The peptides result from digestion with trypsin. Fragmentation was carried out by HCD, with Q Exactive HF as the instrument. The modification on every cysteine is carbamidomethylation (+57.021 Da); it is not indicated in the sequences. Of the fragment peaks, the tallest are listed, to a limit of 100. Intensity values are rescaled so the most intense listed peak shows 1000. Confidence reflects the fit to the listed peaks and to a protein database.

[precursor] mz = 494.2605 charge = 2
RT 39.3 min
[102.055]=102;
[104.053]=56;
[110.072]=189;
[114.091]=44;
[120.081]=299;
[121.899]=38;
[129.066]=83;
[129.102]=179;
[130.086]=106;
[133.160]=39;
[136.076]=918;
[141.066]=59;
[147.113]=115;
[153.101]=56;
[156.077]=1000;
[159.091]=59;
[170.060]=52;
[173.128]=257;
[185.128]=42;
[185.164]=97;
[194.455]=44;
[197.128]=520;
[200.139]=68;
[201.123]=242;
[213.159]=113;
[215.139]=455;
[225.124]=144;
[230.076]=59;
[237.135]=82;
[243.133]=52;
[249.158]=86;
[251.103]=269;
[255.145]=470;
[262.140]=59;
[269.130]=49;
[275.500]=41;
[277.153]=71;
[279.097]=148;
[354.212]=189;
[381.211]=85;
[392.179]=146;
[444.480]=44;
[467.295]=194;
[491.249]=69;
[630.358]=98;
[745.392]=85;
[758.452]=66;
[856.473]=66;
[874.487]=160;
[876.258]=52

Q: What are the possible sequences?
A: ELDYLVVH
Assignment confidence: very strong
Other contenders: nothing close

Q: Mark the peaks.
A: y1 at 156.077; y2 at 255.145; y3 at 354.212; y4 at 467.295; y5 at 630.358; y6 at 745.392; b2 at 243.133; y2-18 at 237.135; b2-18 at 225.124; a1 at 102.055; a2 at 215.139; int LV-28 at 185.164; int LV at 213.159; int YL-28 at 249.158; int DY-28 at 251.103; int YL at 277.153; int DY at 279.097; int LDY at 392.179; int DYLV at 491.249; immonium H at 110.072; immonium Y at 136.076

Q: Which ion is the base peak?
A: The ion y1 accounts for m/z 156.077: the last residue (H), charge 1+.

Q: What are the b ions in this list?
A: b2.

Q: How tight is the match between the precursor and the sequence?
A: We calculate m/z 494.2609, so the error is -0.9 ppm.

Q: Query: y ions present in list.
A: y1, y2, y3, y4, y5 and y6.